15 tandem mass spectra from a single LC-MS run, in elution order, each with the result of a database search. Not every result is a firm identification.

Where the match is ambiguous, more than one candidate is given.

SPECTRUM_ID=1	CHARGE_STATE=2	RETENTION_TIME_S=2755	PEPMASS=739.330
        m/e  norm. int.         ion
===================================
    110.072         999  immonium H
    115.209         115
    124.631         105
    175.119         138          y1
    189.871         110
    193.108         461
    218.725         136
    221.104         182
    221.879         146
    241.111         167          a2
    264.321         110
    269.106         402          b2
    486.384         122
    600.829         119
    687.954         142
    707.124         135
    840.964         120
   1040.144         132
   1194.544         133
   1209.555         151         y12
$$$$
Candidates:
1) HMADGAAM(ox)SLSSQR [60%]

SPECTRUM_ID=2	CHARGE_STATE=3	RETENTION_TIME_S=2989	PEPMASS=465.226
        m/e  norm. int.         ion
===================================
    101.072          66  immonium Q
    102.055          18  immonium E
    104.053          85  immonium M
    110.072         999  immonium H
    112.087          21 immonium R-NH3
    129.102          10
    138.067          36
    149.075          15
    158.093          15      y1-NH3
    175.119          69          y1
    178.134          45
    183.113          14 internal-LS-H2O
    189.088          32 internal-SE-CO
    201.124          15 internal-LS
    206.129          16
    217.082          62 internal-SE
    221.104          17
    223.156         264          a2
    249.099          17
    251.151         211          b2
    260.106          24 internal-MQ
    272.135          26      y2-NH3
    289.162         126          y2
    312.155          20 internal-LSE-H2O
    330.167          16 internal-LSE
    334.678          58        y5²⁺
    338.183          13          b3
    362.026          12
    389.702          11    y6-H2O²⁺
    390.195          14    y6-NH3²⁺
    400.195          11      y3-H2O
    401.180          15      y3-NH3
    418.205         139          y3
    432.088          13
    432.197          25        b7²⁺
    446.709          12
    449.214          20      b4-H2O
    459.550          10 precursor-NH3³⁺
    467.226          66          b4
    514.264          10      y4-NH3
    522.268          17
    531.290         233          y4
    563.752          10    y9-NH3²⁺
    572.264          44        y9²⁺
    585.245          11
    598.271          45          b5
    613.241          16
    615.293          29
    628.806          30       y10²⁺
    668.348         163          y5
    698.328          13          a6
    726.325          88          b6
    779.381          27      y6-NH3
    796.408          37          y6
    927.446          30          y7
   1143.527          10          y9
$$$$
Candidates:
1) HLSEMQHLENR [99%]
PTMs: none | Elemental formula: C57H92N20O19S

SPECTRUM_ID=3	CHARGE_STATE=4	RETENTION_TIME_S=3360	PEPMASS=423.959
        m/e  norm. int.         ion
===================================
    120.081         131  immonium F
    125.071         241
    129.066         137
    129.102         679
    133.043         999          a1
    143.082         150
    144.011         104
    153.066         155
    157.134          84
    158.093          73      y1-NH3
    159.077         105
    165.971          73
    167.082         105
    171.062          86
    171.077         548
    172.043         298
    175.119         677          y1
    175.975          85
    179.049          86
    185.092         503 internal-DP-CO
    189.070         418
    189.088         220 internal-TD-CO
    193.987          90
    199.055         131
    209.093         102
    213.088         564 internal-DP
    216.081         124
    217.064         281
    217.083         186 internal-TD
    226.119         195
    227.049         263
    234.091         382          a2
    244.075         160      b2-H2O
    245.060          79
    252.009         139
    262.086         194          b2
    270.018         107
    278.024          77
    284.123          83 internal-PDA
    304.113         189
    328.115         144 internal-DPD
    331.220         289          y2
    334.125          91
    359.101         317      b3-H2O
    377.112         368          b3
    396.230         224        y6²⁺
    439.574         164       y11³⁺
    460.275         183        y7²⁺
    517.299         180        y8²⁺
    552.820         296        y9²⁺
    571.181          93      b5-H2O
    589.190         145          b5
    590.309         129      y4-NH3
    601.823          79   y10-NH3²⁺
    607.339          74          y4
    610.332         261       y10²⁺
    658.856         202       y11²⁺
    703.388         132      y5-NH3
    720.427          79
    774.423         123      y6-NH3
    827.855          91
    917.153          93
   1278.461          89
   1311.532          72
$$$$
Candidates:
1) C(cam)TDPDANKALFERR [99%]
PTMs: carbamidomethylation on C1 | Elemental formula: C70H113N23O24S

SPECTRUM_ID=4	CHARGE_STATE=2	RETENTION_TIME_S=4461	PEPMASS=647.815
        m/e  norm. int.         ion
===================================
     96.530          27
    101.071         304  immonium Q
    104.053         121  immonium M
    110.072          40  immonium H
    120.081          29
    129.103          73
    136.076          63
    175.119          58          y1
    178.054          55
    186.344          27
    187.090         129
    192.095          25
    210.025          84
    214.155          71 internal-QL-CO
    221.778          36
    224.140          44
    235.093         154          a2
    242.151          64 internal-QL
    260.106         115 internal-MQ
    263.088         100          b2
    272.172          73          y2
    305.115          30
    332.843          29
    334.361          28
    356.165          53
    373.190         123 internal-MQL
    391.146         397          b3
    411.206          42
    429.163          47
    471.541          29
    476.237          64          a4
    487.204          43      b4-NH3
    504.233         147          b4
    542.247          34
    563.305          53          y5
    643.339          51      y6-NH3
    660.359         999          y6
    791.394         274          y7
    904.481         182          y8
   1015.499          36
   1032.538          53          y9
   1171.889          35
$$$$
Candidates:
1) MMQLMPPGHPR [99%]
PTMs: none | Elemental formula: C55H91N17O13S3

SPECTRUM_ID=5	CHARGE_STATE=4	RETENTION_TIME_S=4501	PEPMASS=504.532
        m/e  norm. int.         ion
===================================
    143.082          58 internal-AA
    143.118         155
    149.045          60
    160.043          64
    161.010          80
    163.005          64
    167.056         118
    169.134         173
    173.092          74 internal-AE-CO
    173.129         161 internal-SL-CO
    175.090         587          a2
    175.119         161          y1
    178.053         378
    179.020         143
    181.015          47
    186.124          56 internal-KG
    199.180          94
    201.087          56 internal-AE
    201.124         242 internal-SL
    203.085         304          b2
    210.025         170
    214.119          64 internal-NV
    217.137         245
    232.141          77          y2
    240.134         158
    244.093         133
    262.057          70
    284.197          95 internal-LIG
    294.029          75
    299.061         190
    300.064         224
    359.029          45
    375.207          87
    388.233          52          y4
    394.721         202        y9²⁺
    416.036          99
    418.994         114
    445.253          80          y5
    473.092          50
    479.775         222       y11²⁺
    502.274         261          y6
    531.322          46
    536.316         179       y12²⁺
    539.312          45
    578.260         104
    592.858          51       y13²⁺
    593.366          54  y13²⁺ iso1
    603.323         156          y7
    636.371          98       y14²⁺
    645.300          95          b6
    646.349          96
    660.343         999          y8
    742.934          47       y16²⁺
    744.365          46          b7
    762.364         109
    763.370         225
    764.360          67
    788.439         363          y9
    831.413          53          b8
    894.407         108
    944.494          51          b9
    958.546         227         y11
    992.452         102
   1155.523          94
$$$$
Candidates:
1) MAAEKNVSLIGIKGTGGGVGR [99%]
PTMs: none | Elemental formula: C85H151N27O27S

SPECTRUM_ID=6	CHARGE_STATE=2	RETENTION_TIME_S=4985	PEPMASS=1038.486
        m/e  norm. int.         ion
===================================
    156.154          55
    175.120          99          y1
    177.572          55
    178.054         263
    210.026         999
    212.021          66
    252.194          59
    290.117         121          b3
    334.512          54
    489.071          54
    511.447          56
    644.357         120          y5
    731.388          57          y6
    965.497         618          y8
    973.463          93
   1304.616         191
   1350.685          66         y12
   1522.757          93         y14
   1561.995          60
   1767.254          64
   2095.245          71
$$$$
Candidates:
1) AAM(ox)YTGDAQSVPHSPLQMR [90%]
PTMs: oxidation on M3 | Elemental formula: C87H138N26O29S2

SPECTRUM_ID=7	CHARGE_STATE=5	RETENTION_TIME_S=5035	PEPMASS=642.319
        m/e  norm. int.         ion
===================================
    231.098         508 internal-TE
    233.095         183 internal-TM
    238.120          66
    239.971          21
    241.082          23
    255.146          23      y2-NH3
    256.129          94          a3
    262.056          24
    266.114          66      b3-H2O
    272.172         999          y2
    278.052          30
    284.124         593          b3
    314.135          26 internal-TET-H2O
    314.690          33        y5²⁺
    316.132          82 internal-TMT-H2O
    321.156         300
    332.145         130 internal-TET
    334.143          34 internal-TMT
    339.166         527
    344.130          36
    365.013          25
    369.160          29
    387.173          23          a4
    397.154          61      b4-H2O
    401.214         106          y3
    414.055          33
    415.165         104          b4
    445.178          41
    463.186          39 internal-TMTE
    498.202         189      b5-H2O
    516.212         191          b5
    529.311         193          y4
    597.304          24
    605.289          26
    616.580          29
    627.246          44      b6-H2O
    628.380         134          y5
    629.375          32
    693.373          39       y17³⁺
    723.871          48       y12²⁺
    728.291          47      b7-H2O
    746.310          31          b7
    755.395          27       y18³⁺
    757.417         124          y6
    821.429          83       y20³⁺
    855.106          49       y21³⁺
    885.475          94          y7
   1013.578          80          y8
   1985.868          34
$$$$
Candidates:
1) (pyro)-QATMTETPTWHRPLQC(cam)SSVKQEVKEPR [99%]
PTMs: cyclisation to pyroglutamate on the N-terminus and carbamidomethylation on C16 | Elemental formula: C137H219N41O44S2

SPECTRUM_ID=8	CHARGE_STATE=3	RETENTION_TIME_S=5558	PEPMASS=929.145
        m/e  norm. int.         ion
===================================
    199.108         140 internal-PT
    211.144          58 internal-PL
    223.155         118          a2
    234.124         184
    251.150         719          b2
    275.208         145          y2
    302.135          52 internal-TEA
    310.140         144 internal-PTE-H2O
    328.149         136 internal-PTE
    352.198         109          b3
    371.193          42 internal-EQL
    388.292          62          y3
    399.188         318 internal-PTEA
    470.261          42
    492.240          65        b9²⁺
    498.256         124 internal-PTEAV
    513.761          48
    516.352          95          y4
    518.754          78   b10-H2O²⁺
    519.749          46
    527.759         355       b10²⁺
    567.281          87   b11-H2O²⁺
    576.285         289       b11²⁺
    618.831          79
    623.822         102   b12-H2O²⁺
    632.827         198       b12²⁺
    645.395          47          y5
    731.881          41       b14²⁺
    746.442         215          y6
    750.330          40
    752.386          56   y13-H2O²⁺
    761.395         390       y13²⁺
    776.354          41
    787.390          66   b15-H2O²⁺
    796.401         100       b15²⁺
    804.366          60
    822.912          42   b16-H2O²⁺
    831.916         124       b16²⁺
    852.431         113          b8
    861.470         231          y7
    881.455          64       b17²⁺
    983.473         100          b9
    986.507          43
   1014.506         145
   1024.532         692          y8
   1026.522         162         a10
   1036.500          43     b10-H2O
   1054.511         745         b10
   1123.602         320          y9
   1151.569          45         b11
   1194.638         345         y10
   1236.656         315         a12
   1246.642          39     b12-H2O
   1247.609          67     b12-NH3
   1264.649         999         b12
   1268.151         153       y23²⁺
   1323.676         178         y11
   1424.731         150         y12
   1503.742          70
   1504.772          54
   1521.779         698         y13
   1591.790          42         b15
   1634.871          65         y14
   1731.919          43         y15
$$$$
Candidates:
1) LHTAGRTDMAPLPTEAVYDTEQLKK [99%]
PTMs: none | Elemental formula: C121H197N33O40S

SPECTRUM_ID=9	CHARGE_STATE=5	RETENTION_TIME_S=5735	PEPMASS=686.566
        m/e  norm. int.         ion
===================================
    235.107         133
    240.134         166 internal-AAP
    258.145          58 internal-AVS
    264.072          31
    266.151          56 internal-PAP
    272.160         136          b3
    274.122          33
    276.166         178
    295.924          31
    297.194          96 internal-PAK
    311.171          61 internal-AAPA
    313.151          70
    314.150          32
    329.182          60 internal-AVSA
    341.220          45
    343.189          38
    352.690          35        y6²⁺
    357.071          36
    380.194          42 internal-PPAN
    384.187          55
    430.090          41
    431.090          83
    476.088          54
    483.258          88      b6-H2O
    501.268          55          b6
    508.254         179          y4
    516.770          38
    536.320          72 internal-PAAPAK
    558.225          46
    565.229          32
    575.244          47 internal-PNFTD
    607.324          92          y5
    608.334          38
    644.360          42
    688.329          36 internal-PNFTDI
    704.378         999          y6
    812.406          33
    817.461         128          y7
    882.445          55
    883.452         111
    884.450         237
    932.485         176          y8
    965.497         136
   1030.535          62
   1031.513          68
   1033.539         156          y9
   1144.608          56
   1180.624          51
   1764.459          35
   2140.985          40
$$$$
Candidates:
1) TAVSAAPAAPAKPAPAKGTPPANPNFTDIPVTTMR [90%]
PTMs: none | Elemental formula: C152H246N42O46S

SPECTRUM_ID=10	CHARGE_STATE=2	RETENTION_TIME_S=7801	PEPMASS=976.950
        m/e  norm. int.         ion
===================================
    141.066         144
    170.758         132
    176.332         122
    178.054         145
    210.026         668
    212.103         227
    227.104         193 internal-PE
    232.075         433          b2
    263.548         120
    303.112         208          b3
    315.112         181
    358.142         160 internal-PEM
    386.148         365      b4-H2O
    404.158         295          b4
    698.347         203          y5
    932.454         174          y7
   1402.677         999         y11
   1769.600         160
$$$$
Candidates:
1) AC(cam)ATFPEMLAYYKEMK [90%]
PTMs: carbamidomethylation on C2 | Elemental formula: C88H133N19O25S3

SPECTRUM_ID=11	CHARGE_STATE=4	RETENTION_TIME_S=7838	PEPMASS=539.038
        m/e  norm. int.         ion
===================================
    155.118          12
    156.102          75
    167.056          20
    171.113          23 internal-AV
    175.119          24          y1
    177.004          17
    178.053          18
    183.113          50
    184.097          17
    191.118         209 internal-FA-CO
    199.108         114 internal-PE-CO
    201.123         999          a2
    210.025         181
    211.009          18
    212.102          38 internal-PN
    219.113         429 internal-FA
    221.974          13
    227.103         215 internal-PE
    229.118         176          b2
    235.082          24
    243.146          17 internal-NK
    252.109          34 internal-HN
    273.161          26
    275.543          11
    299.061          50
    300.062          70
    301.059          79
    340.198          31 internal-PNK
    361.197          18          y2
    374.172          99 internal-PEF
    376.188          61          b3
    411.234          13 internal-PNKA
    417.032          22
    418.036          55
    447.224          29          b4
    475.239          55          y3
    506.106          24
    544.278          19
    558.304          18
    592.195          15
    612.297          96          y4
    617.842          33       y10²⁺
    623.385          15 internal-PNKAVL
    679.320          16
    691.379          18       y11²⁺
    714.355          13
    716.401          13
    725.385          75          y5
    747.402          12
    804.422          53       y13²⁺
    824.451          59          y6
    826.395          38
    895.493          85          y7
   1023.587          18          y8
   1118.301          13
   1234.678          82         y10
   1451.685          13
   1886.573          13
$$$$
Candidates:
1) DIFAVPEFPNKAVLHNWR [99%]
PTMs: none | Elemental formula: C102H149N27O25

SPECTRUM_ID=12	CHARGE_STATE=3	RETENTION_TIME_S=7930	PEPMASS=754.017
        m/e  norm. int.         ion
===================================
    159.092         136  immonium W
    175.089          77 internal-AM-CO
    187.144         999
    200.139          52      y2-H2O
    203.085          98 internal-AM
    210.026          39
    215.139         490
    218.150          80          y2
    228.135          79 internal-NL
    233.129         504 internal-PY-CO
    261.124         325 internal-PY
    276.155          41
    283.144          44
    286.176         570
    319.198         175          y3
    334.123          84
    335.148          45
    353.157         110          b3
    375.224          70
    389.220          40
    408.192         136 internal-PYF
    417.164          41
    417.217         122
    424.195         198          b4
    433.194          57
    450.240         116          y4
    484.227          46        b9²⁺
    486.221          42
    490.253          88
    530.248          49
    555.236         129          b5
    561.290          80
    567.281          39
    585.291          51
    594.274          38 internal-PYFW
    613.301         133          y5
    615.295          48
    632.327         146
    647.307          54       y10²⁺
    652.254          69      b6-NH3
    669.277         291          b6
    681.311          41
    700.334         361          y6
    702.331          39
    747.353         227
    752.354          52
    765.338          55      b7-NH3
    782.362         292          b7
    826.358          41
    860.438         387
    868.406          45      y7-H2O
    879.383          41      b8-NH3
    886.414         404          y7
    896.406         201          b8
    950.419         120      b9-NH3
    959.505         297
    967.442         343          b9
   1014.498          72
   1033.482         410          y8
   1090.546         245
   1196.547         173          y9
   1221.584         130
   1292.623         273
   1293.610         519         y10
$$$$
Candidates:
1) NTHAMNLNAPYFWSYMTAK [99%]
PTMs: none | Elemental formula: C103H146N26O28S2
Probable second peptide in the scan: TIAMMVIDAADVEK/2 at m/z 753.88, with b2 (215.139) | y2 (276.155) | b3 (286.176) | y3 (375.224) | b4 (417.217) | y4 (490.253) | y5 (561.290) | y6 (632.327) | y7 (747.353) | y8 (860.438) | y9 (959.505) | y10 (1090.546) | y11 (1221.584) | y12 (1292.623)

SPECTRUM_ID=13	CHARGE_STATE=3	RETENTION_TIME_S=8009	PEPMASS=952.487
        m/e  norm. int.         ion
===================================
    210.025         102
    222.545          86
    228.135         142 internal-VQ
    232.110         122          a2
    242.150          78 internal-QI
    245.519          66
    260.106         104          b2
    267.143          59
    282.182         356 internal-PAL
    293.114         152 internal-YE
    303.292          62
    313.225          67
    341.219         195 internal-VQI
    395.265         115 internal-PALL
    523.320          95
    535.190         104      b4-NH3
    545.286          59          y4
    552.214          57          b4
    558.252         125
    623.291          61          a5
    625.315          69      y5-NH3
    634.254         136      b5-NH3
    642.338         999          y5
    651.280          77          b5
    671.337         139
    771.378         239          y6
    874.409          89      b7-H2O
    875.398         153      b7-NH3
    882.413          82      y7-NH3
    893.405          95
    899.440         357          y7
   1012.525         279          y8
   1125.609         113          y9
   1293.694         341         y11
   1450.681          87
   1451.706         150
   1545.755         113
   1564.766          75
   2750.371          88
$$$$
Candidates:
1) QMYEVQILKDADGAPALLQEPPSWR [90%]
PTMs: none | Elemental formula: C128H199N33O39S

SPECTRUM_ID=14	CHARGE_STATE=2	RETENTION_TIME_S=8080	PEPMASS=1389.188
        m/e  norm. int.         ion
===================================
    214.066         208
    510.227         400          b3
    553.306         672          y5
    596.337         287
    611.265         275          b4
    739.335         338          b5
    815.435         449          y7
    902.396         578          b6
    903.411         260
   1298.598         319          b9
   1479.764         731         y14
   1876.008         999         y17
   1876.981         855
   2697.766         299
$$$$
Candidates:
1) WWHTQYPWLPNVAPADYVPPSPR [90%]
PTMs: none | Elemental formula: C135H181N33O32

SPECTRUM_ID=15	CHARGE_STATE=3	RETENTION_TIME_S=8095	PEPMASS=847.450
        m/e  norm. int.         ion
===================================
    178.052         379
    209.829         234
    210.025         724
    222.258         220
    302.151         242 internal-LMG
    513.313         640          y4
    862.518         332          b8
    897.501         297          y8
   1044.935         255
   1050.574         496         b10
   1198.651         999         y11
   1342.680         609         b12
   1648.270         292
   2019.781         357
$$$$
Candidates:
1) RPSLTPPLMGYEPGFGLDVPQLR [60%]

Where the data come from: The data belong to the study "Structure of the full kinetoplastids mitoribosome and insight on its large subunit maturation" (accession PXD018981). Species in the dataset: Leishmania tarentolae and Trypanosoma cruzi cruzi. Protease for the digest: trypsin. Measured on Q Exactive.